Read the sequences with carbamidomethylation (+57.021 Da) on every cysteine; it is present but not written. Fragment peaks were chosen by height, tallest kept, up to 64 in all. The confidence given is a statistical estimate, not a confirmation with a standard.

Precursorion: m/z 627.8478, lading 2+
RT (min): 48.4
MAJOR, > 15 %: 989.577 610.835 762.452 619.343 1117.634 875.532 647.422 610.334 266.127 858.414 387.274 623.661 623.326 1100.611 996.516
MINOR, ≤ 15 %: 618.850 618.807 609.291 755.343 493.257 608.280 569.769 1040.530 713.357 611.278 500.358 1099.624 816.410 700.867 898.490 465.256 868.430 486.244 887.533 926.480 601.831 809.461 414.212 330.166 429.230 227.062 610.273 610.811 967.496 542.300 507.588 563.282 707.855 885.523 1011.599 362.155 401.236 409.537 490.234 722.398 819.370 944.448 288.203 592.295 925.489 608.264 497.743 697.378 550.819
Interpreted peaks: 288.20: y2 | 387.27: y3 | 500.36: y4 | 647.42: y5 | 762.45: y6 | 875.53: y7 | 989.58: y8 | 1117.63: y9 | 266.13: b2 | 493.26: b4 | 608.28: b5 | 755.34: b6 | 868.43: b7 | 967.50: b8 | 1099.62: y9-H2O | 1100.61: y9-NH3 | 362.16: b3-H2O | 465.26: a4 | 618.85: precursor-H2O^2+ | 619.34: precursor-NH3^2+
Sequence: HQNIDFIVIR [0.99]
Chemical formula: C57H91N17O15 | Calculated mass: 1253.6881 Da | Precursor error: -5.6 ppm | Matched intensity: 52% | Bond coverage: 8 of 9 | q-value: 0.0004 | Source protein: Isocitrate dehydrogenase [NAD] subunit, mitochondrial (EDS130_LOCUS2880, A0A813Q5T1) | Position in protein: 150-159 | Neutral mass: 1253.681 Da | Residues the ladder does not order: I9-R10

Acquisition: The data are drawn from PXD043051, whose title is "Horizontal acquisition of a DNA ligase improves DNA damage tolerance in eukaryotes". In terms of species, the sample is from Adineta vaga. Recorded for this sample: material: whole animal soluble protein extract. Digest: trypsin. MS/MS acquired on timsTOF Pro.